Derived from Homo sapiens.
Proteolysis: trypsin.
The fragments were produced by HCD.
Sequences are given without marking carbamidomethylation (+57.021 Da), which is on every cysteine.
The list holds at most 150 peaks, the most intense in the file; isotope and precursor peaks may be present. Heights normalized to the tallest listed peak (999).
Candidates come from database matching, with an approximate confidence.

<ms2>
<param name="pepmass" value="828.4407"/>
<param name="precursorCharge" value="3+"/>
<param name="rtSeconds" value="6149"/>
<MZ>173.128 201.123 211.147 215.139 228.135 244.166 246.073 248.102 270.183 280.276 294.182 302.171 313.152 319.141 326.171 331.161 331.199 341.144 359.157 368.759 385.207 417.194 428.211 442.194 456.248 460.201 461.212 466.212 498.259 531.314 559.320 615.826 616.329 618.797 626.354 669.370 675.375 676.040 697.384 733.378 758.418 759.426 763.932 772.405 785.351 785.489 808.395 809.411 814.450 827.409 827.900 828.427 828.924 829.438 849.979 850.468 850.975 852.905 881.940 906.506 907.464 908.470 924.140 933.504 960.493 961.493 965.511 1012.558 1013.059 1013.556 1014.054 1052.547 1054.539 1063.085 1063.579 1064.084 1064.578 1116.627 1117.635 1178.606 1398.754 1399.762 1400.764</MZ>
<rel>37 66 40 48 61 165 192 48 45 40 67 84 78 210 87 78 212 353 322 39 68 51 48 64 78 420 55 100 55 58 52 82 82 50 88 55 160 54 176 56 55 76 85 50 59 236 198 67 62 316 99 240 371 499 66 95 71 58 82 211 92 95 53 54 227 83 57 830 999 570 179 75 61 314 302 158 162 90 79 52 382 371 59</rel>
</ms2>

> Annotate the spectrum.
[(244.166, "y2"), (331.199, "y3"), (531.314, "y5"), (759.426, "y7"), (906.506, "y8"), (1116.627, "y10"), (1398.754, "y13"), (763.932, "y14^2"), (814.450, "y15^2"), (849.979, "y16^2"), (1012.558, "y19^2"), (1063.085, "y20^2"), (246.073, "b2"), (359.157, "b3"), (460.201, "b4"), (341.144, "b3-H2O"), (442.194, "b4-H2O"), (331.161, "a3"), (173.128, "SI-CO internal"), (201.123, "SI internal"), (215.139, "IT internal"), (302.171, "SIT internal"), (326.171, "PDI internal"), (385.207, "SISP internal"), (498.259, "PDIAT internal"), (626.354, "PDIATK internal"), (1013.059, "y19^2 13C"), (1013.556, "y19^2 13C2"), (1014.054, "y19^2 13C3"), (1063.579, "y20^2 13C"), (1064.084, "y20^2 13C2"), (1064.578, "y20^2 13C3"), (1117.635, "y10 13C"), (1399.762, "y13 13C"), (1400.764, "y13 13C2")]

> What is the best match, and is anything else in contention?
* [+43.0058]-DSITPDIATKPGQPLFLDSISPK: 0.99